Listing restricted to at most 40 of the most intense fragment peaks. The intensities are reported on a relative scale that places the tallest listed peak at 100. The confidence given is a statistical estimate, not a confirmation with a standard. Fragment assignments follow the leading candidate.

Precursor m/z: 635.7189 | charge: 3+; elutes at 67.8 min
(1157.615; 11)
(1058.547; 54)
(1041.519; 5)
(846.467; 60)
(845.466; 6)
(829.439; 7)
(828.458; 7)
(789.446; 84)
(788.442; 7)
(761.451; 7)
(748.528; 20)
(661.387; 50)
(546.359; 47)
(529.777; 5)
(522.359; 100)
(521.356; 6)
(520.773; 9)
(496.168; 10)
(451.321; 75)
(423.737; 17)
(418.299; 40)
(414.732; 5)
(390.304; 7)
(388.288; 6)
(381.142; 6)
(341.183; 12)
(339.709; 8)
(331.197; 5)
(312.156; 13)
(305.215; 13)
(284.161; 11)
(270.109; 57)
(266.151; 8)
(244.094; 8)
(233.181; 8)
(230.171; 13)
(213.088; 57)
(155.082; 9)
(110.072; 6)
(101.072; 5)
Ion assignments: 522.36 [y_2]; 789.45 [b_4]; 451.32 [y_1]; 846.47 [b_5]; 213.09 [internal PD]; 270.11 [internal GPD]; 1058.55 [b_7]; 661.39 [b_3]; 546.36 [b_2]; 418.30 [b_1]; 748.53 [y_4]; 305.22 [intact tag]; 312.16 [internal PDV]; 1157.62 [b_8]; 155.08 [internal GP]; 244.09 [internal QD]; 828.46 [b_5-H2O]; 829.44 [b_5-NH3]; 761.45 [a_4]; 390.30 [a_1]; 101.07 [imm Q]; 1041.52 [b_7-NH3]
Possible sequences:
1. (+304.21)-LQDQGPDVLLAK(+304.21), 0.99
Modified residues: a TMTpro tag on the N-terminus and a TMTpro tag on K12; Formula: C73[13C]14H147N17[15N]4O25; Theoretical neutral mass: 1904.1228 Da; Precursor mass error: +6.3 ppm; Bond coverage: 9 of 11; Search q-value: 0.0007; Source protein: Inter alpha-trypsin inhibitor, heavy chain 4 (Itih4, A6X935); Position in protein: 497-508; Taxon: Mus musculus; Precursor neutral mass: 1904.135 Da

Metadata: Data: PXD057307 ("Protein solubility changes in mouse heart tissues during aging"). The material is from Mus musculus. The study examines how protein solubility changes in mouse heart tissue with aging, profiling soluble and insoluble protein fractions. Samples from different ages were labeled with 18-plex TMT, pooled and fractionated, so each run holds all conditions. Experimental condition: material: heart tissue; fraction: 40. Cleavage enzyme: trypsin. Data were collected with HCD fragmentation on Q Exactive HF.